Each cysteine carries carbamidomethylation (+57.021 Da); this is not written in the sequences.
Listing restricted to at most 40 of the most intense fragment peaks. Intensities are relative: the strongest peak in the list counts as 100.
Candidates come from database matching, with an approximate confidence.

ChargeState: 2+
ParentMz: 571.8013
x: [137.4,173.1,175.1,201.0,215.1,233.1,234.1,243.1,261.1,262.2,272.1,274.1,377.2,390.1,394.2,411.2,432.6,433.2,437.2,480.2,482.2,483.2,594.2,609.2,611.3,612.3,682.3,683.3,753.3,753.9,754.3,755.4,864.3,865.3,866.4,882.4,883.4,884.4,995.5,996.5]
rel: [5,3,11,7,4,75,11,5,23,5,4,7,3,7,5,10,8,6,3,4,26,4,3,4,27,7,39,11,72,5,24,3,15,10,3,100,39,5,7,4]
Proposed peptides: {"FLEAAEAHVR": "99%"}
Elemental formula: C51H79N15O15
Calculated mass: 1141.5880 Da
Matched intensity: 85%
Source protein: Large ribosomal subunit protein uL1 (rplA, Q119S7)
Position in protein: 38-47
Species: Trichodesmium erythraeum
Annotated peaks: y_1 at 175.1 | y_2 at 274.1 | y_3 at 411.2 | y_4 at 482.2 | y_5 at 611.3 | y_6 at 682.3 | y_7 at 753.3 | y_7²⁺ at 377.2 | y_8 at 882.4 | y_9 at 995.5 | b_2 at 261.1 | b_3 at 390.1 | y_3-NH3 at 394.2 | y_5-NH3 at 594.2 | y_8-H2O at 864.3 | y_8-H2O²⁺ at 432.6 | b_2-H2O at 243.1 | a_2 at 233.1 | a_4 at 433.2 | y_4+i at 483.2 | y_5+i at 612.3 | y_6+i at 683.3 | y_8-H2O+i at 865.3 | y_8+i at 883.4 | y_9+i at 996.5

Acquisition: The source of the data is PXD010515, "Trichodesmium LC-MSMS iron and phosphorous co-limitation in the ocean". Sampled organism(s): Trichodesmium erythraeum IMS101. Sample details: strain: IMS101. Proteins were cut into peptides with trypsin. For these measurements the instrument was Orbitrap Fusion. Fragment tolerance: 0.5 m/z.